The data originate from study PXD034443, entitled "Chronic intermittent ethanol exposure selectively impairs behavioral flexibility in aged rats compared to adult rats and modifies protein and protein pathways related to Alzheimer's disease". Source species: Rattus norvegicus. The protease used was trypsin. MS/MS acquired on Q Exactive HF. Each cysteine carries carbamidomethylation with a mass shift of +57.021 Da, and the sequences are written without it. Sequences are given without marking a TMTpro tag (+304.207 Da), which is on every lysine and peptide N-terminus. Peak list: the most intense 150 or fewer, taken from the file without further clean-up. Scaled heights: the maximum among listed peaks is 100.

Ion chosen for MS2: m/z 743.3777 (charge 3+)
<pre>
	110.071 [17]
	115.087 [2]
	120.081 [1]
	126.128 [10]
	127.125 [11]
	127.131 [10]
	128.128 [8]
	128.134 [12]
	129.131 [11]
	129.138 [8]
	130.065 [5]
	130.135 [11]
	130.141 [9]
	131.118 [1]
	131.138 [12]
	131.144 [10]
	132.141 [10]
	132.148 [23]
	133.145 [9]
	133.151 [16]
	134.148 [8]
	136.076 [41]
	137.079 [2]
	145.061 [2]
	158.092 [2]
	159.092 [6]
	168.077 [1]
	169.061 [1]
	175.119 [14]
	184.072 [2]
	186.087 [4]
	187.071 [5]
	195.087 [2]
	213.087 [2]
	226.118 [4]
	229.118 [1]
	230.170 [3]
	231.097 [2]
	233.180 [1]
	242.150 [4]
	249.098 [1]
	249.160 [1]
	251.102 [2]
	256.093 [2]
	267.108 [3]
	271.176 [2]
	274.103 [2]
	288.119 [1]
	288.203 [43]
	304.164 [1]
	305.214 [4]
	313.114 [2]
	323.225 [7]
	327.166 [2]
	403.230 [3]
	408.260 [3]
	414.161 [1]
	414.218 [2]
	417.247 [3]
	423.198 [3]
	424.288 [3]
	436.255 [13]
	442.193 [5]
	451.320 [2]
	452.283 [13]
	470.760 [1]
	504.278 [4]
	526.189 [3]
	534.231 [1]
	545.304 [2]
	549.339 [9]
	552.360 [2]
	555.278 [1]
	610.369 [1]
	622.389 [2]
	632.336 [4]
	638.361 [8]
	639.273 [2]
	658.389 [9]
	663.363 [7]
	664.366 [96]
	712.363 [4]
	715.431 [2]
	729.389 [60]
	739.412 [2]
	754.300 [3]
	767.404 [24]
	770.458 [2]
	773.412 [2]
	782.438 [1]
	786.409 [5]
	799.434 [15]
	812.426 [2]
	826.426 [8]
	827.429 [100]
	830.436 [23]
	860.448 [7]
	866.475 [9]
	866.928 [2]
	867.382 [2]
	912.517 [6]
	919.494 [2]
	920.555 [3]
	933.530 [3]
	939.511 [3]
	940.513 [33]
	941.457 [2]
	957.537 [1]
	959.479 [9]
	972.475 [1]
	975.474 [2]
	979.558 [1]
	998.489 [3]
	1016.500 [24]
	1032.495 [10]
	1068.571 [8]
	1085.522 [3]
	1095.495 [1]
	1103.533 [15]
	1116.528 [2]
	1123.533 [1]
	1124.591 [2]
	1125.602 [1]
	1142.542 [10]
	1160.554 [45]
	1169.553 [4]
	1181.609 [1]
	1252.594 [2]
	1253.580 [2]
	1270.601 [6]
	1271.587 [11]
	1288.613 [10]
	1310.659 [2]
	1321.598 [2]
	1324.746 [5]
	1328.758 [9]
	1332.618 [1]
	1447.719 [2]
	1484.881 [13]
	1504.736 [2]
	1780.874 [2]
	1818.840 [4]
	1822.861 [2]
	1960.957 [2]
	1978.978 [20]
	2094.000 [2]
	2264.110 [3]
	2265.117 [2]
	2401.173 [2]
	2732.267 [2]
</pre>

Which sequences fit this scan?
MLDYLQGSGETPQTDIR
Match confidence: high, 99%

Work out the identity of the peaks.
| m/z | ion |
|---|---|
| 126.128 | reporter |
| 127.125 | reporter |
| 127.131 | reporter |
| 128.128 | reporter |
| 128.134 | reporter |
| 129.131 | reporter |
| 129.138 | reporter |
| 130.135 | reporter |
| 130.141 | reporter |
| 131.138 | reporter |
| 131.144 | reporter |
| 132.141 | reporter |
| 132.148 | reporter |
| 133.145 | reporter |
| 133.151 | reporter |
| 134.148 | reporter |
| 136.076 | imm(Y) |
| 137.079 | imm(Y) 13C |
| 145.061 | GS internal |
| 158.092 | y1-NH3 |
| 169.061 | GE-H2O internal |
| 175.119 | y1 |
| 186.087 | QG internal |
| 187.071 | GE internal |
| 213.087 | ET-H2O internal |
| 226.118 | PQ internal |
| 229.118 | LD internal |
| 231.097 | ET internal |
| 242.150 | LQ internal |
| 256.093 | SGE-H2O internal |
| 271.176 | y2-NH3 |
| 274.103 | SGE internal |
| 288.119 | GET internal |
| 288.203 | y2 |
| 305.214 | intact tag |
| 327.166 | TPQ internal |
| 403.230 | y3 |
| 408.260 | a1 |
| 436.255 | b1 |
| 442.193 | PQTD internal |
| 504.278 | y4 |
| 549.339 | b2 |
| 555.278 | PQTDI internal |
| 632.336 | y5 |
| 664.366 | b3 |
| 712.363 | y6-NH3 |
| 729.389 | y6 |
| 799.434 | a4 |
| 812.426 | y7-H2O |
| 827.429 | b4 |
| 830.436 | y7 |
| 912.517 | a5 |
| 940.513 | b5 |
| 959.479 | y8 |
| 998.489 | y9-H2O |
| 1016.500 | y9 |
| 1068.571 | b6 |
| 1085.522 | y10-H2O |
| 1103.533 | y10 |
| 1142.542 | y11-H2O |
| 1160.554 | y11 |
| 1270.601 | y12-H2O |
| 1271.587 | y12-NH3 |
| 1288.613 | y12 |

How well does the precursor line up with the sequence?
m/z (calc) = 743.3778; error = -0.1 ppm.

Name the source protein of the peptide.
Glucosidase II alpha subunit (Ganab, D3ZAN3), residues 360 to 376 (other genes whose proteins hold it: 1).

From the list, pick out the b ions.
b1, b2, b3, b4, b5 and b6.

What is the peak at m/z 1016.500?
The peak at m/z 1016.500 is assigned to y9, which represents the last 9 residues (GETPQTDIR), charge 1+.